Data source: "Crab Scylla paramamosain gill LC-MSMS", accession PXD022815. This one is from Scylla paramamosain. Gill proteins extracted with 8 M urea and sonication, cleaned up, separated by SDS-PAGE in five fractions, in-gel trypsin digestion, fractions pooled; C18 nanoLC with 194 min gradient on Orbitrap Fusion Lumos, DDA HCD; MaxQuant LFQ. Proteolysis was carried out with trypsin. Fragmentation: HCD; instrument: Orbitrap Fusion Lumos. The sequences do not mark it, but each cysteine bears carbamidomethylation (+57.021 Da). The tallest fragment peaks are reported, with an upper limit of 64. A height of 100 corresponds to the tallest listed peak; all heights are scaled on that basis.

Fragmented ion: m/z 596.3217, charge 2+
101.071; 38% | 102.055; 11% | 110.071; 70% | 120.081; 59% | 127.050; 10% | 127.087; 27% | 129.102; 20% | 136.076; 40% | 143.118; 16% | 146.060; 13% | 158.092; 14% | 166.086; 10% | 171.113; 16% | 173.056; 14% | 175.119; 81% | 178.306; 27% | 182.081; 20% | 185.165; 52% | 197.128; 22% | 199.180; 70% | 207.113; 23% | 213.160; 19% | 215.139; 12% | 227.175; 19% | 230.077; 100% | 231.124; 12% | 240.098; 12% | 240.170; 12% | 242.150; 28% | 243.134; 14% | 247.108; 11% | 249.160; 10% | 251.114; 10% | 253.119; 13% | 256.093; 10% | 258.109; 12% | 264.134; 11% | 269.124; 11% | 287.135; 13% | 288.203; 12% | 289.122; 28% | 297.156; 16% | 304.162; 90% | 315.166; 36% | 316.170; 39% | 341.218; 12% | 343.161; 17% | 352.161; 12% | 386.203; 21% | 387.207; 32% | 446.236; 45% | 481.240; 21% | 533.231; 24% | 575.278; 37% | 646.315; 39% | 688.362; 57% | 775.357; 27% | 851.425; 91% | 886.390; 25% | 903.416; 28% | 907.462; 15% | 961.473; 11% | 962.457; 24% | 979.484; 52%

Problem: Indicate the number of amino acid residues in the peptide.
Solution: Peptide length = 10 residues.

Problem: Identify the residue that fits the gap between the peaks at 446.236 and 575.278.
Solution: Difference 129.042, in line with glutamate (E) (residue mass 129.043).

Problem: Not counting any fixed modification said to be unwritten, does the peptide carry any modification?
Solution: No reportable modification.

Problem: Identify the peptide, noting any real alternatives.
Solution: VLQYLEAAER [confident]

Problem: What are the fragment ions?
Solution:
101.071: imm Q
102.055: imm E
136.076: imm Y
158.092: y1-NH3
175.119: y1
185.165: a2
213.160: b2
287.135: y2-NH3
304.162: y2
341.218: b3
446.236: y4
481.240: y8-H2O++
575.278: y5
688.362: y6
851.425: y7
961.473: y8-H2O
962.457: y8-NH3
979.484: y8

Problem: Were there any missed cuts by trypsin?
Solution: Zero.

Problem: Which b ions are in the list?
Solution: b2 and b3.

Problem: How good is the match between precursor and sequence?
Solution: The calculated value is m/z 596.3220, and the resulting error is -0.6 ppm.